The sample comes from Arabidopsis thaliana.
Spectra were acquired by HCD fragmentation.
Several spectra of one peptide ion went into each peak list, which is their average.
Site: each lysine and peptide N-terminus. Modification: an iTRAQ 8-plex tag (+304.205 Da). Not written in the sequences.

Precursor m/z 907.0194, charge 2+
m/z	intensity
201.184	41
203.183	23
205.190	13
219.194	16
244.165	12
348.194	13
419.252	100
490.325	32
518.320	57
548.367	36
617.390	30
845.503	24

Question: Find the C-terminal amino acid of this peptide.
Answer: Lysine, symbol K.

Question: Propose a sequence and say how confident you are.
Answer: {"NVVLDEFGSPK": "99%"}

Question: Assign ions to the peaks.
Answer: [(548.367, "y2"), (419.252, "b1"), (518.320, "b2"), (617.390, "b3"), (845.503, "b5"), (490.325, "a2")]

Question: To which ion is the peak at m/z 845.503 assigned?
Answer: The peak at m/z 845.503 is the ion b5, which here means the first 5 residues (NVVLD), charge 1+.